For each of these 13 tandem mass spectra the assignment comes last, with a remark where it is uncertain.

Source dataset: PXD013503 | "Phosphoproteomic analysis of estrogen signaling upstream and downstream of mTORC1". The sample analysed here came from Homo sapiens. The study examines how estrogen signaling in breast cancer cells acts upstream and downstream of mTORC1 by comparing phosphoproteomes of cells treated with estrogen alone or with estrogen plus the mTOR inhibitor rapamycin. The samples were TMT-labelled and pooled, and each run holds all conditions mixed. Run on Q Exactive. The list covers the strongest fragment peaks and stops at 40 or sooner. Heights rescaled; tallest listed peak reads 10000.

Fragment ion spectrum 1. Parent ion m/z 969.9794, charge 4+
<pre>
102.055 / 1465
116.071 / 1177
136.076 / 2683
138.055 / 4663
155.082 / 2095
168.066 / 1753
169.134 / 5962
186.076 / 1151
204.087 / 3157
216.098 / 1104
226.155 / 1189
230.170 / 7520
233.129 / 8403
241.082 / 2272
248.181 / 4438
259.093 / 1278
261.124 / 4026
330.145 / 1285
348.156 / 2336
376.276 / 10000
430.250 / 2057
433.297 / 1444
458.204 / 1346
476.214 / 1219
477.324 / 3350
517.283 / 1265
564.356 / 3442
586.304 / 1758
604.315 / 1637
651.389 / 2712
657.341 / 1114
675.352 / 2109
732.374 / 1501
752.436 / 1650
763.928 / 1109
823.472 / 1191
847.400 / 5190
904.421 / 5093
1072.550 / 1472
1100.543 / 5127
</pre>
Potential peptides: no confident match

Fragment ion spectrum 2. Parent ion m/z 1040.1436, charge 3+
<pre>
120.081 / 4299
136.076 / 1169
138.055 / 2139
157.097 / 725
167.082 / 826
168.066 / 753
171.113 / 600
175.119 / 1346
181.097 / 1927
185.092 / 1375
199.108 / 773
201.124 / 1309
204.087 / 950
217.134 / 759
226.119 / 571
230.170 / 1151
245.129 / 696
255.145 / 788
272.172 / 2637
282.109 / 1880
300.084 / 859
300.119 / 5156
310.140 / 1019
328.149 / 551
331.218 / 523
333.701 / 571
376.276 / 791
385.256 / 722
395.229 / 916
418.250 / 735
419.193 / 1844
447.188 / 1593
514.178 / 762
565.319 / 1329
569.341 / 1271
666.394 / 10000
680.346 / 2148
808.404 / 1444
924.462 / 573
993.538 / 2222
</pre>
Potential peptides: no reliable match

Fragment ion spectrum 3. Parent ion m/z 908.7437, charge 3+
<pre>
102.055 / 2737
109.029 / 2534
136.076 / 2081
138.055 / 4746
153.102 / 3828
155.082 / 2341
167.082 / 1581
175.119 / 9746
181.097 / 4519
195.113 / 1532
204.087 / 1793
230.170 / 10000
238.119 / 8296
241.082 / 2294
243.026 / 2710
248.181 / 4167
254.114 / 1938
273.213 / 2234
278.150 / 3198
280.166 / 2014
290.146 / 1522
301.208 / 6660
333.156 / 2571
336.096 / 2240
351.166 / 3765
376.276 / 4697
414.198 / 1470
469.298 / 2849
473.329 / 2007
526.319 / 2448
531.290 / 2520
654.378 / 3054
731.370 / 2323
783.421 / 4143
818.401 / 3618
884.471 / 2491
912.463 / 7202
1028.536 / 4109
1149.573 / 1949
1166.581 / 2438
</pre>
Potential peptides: unassigned

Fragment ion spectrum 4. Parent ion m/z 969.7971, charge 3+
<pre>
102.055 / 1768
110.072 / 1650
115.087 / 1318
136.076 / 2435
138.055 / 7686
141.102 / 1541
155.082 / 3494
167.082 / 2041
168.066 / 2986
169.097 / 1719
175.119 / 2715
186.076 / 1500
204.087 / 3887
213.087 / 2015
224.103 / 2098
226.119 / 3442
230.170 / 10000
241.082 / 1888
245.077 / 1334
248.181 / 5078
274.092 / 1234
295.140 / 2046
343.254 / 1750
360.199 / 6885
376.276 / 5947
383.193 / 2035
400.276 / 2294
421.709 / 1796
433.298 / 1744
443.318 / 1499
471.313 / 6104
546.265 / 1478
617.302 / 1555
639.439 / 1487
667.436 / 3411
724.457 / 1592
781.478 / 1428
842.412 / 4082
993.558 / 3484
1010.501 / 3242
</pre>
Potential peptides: unidentified

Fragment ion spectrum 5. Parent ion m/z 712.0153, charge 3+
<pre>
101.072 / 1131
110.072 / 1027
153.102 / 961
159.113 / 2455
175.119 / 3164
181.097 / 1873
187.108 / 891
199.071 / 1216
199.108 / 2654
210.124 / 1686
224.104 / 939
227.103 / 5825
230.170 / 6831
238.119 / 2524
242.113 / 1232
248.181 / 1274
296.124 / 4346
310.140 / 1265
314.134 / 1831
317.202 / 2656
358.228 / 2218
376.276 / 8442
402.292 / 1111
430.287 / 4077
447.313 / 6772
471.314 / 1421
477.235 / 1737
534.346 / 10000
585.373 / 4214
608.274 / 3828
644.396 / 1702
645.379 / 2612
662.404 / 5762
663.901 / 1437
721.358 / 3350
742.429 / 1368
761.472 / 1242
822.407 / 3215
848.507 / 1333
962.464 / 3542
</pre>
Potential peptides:
1) (tmt)-SC(cam)MLTGT(ph)PESVQSAK(tmt)	95%
Labelled peaks: y1+ +K(tmt) (376.276) | y2+ +A (447.313) | y3+ +S (534.346) | y4+ +Q (662.404) | y5+ +V (761.472) | y6+ +S (848.507) | b1+ +(tmt)-S (317.202) | b2+ +C(cam) (477.235) | b3+ +M (608.274) | b4+ +L (721.358) | b5+ +T (822.407) | y2-NH3+ (430.287) | y4-H2O+ (644.396) | y4-NH3+ (645.379) | b7-H3PO4+ (962.464) | SV-CO internal (159.113) | SV internal (187.108) | PE-CO internal (199.108) | PE internal (227.103) | PES-H2O internal (296.124) | PES internal (314.134) | imm Q (101.072) | tag ion (230.170)

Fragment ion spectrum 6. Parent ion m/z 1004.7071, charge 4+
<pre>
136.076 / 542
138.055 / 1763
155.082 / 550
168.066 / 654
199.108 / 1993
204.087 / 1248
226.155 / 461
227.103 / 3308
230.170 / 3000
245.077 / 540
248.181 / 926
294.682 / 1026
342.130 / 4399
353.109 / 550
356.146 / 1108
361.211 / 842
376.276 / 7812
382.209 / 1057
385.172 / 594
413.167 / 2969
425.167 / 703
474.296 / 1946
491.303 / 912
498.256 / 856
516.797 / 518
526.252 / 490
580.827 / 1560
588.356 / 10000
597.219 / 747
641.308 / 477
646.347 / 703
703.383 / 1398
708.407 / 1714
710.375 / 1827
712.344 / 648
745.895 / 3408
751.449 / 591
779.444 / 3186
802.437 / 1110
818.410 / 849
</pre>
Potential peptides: unassigned

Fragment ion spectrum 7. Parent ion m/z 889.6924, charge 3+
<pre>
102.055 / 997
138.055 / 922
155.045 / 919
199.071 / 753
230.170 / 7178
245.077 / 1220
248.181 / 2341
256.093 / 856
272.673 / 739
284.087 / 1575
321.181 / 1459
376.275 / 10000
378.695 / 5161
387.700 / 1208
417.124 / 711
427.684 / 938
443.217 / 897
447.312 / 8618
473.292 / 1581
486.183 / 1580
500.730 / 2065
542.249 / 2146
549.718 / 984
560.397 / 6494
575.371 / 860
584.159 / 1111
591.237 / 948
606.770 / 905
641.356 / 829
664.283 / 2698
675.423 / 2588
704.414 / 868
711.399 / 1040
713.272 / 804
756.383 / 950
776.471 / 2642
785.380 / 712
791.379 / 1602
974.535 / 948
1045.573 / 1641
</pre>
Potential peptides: unassigned

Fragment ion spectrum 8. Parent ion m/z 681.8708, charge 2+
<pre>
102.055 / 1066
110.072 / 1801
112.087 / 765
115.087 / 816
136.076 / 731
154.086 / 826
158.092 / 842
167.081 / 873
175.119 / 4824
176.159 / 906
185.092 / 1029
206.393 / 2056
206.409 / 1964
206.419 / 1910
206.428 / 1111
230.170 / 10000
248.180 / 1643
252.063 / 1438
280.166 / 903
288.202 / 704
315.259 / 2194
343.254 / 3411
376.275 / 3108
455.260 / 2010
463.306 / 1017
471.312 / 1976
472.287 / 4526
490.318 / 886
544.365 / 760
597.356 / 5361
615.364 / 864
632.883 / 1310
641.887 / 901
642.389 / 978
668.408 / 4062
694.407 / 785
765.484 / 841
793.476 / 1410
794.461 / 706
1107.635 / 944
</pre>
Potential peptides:
1) (tmt)-LQGS(ph)PVPSLR	99%
Labelled peaks: y1+ +R (175.119) | y2+ +L (288.202) | y4+ +PS (472.287) | y6+ +PV (668.408) | b1+ +(tmt)-L (343.254) | b2+ +Q (471.312) | y1-NH3+ (158.092) | y4-NH3+ (455.260) | b4-H3PO4+ (597.356) | b5-H3PO4+ (694.407) | b6-H3PO4+ (793.476) | a1+ (315.259) | parent-H3PO4++ (632.883) | PS-H2O internal (167.081) | PS internal (185.092) | imm R-NH3 (112.087) | tag ion (230.170)

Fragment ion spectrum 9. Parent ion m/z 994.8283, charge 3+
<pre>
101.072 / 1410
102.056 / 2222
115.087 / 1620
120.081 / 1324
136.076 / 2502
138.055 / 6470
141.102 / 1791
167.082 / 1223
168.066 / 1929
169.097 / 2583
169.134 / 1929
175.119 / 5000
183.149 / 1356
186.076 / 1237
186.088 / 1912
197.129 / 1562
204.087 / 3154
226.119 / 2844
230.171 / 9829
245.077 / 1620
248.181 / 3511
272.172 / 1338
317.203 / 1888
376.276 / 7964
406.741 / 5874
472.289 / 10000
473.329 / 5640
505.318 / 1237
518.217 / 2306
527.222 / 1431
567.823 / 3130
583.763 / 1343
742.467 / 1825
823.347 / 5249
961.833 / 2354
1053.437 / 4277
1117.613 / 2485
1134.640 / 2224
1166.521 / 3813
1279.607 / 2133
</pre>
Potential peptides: unidentified

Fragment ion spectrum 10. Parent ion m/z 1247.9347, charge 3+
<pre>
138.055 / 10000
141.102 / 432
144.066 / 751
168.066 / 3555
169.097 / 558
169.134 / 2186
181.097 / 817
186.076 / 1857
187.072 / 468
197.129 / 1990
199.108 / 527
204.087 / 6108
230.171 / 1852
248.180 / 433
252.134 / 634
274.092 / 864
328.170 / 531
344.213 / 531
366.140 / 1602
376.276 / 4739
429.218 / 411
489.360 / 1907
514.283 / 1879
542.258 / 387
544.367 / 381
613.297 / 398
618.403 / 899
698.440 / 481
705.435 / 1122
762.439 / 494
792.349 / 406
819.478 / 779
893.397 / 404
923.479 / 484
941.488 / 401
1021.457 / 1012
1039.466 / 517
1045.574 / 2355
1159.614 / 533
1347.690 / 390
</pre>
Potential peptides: no reliable match

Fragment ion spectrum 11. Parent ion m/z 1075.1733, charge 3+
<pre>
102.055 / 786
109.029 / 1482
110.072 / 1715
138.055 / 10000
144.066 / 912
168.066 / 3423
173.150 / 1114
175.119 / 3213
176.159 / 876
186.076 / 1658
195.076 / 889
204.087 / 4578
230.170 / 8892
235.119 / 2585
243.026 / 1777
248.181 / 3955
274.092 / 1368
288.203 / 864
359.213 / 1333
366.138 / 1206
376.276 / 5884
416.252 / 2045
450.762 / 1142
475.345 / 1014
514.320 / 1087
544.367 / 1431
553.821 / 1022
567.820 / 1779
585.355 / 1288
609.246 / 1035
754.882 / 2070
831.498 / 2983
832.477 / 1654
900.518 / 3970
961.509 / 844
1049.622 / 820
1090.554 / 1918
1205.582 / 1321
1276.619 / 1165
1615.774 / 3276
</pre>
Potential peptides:
1) (tmt)-EK(tmt)DS(ph)PHMQDPNQADEEAMTQIIR with an M+2 precursor	99%
Labelled peaks: y1+ +R (175.119) | y2+ +I (288.203) | y7+ (832.477) | y8+ +E (961.509) | y9+ +E (1090.554) | y10+ +D (1205.582) | y11+ +A (1276.619) | y14+ +PNQ (1615.774) | b1+ +(tmt)-E (359.213) | b3+ +K(tmt)D (831.498) | b3++ (416.252) | b4-H3PO4+ (900.518) | b4-H3PO4++ (450.762) | b6-H3PO4++ (567.820) | b9-H3PO4++ (754.882) | PHMQD internal (609.246) | imm E (102.055) | imm H (110.072) | tag ion (230.170)

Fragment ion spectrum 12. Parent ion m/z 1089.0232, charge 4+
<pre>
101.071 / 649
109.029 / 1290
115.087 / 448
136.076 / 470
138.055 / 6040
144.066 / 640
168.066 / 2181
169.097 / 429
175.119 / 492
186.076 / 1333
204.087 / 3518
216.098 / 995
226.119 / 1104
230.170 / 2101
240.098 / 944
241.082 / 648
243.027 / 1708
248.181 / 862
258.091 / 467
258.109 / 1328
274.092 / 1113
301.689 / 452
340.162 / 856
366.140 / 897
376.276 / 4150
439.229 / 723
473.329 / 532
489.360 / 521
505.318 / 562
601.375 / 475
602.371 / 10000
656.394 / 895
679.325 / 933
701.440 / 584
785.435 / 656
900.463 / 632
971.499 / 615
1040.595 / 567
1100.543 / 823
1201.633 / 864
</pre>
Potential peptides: no confident match

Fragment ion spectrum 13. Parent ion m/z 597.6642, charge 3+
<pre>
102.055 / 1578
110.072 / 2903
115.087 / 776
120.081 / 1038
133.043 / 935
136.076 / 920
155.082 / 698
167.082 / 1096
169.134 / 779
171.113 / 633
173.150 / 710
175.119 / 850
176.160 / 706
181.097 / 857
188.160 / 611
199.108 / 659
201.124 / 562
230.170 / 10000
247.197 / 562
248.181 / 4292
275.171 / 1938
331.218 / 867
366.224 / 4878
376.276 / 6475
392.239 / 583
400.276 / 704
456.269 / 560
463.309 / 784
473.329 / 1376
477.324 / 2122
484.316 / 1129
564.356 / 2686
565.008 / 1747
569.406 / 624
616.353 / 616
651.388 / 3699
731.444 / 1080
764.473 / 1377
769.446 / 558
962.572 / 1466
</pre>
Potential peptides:
1) (tmt)-YRLS(ph)PTLSSTK(tmt)	99%
Labelled peaks: y1+ +K(tmt) (376.276) | y2+ +T (477.324) | y3+ +S (564.356) | y4+ +S (651.388) | y5+ +L (764.473) | y7+ +PT (962.572) | b2++ +(tmt)-YR (275.171) | b4-H3PO4+ (731.444) | b4-H3PO4++ (366.224) | parent-H3PO4+++ (565.008) | PT-CO internal (171.113) | PT-H2O internal (181.097) | PT internal (199.108) | LS internal (201.124) | imm Y (136.076) | tag ion (230.170)